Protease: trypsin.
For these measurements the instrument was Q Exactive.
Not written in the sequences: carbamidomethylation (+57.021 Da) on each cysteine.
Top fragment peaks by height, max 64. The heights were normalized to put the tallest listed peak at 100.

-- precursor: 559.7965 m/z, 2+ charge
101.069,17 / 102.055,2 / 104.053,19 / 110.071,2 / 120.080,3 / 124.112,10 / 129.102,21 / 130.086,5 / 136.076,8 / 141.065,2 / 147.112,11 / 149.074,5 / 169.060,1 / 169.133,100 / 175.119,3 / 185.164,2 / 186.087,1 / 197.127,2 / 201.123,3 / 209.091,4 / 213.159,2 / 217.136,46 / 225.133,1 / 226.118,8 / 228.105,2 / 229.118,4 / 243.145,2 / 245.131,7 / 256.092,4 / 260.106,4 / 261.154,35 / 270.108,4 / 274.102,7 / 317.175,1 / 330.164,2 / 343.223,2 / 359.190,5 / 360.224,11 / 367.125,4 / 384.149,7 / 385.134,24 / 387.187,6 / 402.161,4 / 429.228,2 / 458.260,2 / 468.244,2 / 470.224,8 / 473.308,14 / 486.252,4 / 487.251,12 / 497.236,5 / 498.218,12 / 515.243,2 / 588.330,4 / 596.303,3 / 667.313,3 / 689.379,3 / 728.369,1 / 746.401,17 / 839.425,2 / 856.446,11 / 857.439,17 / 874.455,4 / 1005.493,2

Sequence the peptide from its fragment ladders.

Given a precursor m/z of 559.7965 and a charge of 2+, the neutral mass equals 1117.578 Da.

Starting from water plus a proton (19.018), the y series reads from the C-terminus:
y1 147.112: +128.094 = K
y2 261.154: +114.042 = N
y3 360.224: +99.070 = V
y4 473.308: +113.084 = L/I
y5 588.330: +115.022 = D
y6 689.379: +101.049 = T
y7 746.401: +57.022 = G
y8 874.455: +128.054 = Q
y9 1005.493: +131.038 = M
Remainder from the last y ion to MH+: 113.09 = L/I

matched_peptide = LMQGTDLVNK; calculated_mass = 1117.580 Da. The steps do not tell L from I, so the letters chosen there are not shown by the ladders.

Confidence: very high, 99%
Fragment annotation:
101.07 immonium Q
104.05 immonium M
129.10 y1-H2O
130.09 y1-NH3
147.11 y1
217.14 a2
243.15 y2-H2O
245.13 b2
256.09 internal GTD-H2O
261.15 y2
274.10 internal GTD
330.16 internal TDL
360.22 y3
387.19 internal GTDL
402.16 internal QGTD
429.23 y8-NH3^2+
473.31 y4
588.33 y5
689.38 y6
746.40 y7
856.45 y8-H2O
857.44 y8-NH3
874.46 y8
1005.49 y9